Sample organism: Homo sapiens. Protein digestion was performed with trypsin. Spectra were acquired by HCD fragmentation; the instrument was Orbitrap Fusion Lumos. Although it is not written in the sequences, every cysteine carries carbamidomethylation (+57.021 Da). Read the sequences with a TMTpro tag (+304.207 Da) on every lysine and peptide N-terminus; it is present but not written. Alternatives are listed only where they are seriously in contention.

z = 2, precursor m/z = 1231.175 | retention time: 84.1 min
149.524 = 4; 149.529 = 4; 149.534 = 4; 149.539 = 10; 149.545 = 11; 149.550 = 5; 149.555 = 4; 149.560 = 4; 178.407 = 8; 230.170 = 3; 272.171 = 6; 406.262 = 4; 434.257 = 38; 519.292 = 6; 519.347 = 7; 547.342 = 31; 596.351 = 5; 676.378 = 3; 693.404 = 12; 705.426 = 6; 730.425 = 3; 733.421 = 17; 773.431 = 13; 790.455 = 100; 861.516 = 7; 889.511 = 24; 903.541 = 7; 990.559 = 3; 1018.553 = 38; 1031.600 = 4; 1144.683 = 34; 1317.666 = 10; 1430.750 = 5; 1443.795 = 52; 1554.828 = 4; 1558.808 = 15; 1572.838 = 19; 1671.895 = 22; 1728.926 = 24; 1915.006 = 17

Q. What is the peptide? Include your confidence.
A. EIWGVEPSDLQIPPPNIPR
Confidence: confident
Close rivals: n/a

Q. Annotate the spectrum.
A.
m/z 272.171: y2
m/z 406.262: a1
m/z 434.257: b1
m/z 519.292: internal-PPPNI
m/z 519.347: a2
m/z 547.342: b2
m/z 596.351: y5
m/z 676.378: y6-NH3
m/z 693.404: y6
m/z 705.426: a3
m/z 733.421: b3
m/z 773.431: y7-NH3
m/z 861.516: a5
m/z 889.511: b5
m/z 903.541: y8
m/z 990.559: a6
m/z 1018.553: b6
m/z 1031.600: y9
m/z 1144.683: y10
m/z 1317.666: b9
m/z 1430.750: b10
m/z 1443.795: y13
m/z 1554.828: y14-H2O
m/z 1558.808: b11
m/z 1572.838: y14
m/z 1671.895: b12
m/z 1728.926: y16
m/z 1915.006: y17

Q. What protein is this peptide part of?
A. Glycogen phosphorylase, brain form (PYGB, P11216), residues 824 to 842.

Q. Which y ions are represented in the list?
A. y2, y5, y6, y8, y9, y10, y13, y14, y16 and y17.